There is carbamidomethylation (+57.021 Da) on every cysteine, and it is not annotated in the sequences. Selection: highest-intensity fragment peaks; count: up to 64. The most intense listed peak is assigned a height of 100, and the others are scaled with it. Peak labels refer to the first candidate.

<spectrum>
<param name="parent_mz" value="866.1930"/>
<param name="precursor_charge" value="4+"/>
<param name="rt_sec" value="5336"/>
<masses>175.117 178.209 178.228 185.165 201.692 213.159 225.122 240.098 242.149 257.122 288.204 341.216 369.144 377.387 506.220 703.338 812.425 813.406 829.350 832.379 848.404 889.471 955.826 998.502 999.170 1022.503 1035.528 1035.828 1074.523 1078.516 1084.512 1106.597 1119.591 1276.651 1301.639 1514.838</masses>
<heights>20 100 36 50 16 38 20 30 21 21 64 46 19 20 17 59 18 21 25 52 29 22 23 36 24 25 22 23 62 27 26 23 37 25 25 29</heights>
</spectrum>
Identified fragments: 175.117: y1 +R; 288.204: y2 +I; 703.338: y6; 832.379: y7 +E; 1074.523: y8 +K(+114.04); 1301.639: y10 +NI; 998.502: y26+++; 213.159: b2 +VL; 341.216: b3 +Q; 185.165: a2
Shortlist:
- VLQQEAEIDSIHQLVVGATENIK(+114.04)EGNEDIR (prob. 90%)
Chemical formula: C146H241N43O54 | Calculated monoisotopic mass: 3460.7434 Da | Explained intensity: 39% | Backbone bonds with an ion: 9 of 29 | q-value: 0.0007 | Source protein: Syntaxin-18 (STX18, Q9P2W9) | Location: 274-303 | Protein's organism: Homo sapiens | Measured neutral mass: 3460.743 Da | Order not shown by the fragments: V1-L2, E5-E20, N21-I22, G25-D28

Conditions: Species: Homo sapiens. Conditions of this sample: strain: HEK293T; material: cells; genotype: mysterin RING finger mutant (H4014N) overexpression; extract: K-ε-GG ubiquitin remnant peptide enrichment. Enzyme used for proteolysis: trypsin. Instrument and fragmentation method: Orbitrap Fusion Lumos, HCD.